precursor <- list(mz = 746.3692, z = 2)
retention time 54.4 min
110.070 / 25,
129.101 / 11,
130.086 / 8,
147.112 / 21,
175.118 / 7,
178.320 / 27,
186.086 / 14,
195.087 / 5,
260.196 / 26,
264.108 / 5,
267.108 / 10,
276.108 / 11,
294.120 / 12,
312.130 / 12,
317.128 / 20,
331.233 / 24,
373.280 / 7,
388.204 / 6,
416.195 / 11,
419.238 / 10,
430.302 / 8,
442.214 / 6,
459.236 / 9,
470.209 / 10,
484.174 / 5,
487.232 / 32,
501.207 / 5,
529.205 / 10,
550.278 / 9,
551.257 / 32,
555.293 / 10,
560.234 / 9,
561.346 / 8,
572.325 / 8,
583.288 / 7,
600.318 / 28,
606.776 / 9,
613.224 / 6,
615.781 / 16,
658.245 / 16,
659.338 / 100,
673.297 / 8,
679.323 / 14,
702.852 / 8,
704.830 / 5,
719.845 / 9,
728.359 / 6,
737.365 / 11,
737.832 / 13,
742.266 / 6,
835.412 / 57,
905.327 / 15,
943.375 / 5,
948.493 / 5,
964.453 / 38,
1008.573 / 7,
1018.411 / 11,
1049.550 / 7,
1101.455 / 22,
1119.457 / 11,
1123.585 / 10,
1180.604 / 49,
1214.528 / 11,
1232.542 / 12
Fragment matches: y1 +K 147.11, y2 +I 260.20, y3 +L 373.28, y9 1123.59, y10 +G 1180.60, y11^2+ +H 659.34, y12^2+ +S 702.85, b3 +SSH 312.13, b5 +GD 484.17, b6 +E 613.22, b7 +E 742.27, b8 +Y 905.33, b9 +L 1018.41, b10 +T 1119.46, b10^2+ 560.23, b11 +L 1232.54, y1-18 129.10, y1-17 130.09, b3-18 294.12, b10-18 1101.46, b11-18 1214.53, p-18^2+ 737.37, internal HG 195.09, immonium H 110.07
Candidates:
#1 SSHGDEEYLTLIK [0.99]
Modifications: none
Molecular formula: C65H102N16O24
Precursor error: -1.0 ppm
Matched intensity: 43%
Bond coverage: 12 of 12
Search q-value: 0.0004
Observed mass: 1490.724 Da
Residues whose order the peaks leave open: none

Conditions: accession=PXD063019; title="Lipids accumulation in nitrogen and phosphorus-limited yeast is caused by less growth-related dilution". Organisms in this study: Yarrowia lipolytica and Rhodotorula toruloides. Experimental condition: strain: IFO0880; material: cells; method: label-free data-dependent acquisition, Orbitrap Fusion Lumos. The protease here was trypsin. MS/MS fragmentation: HCD.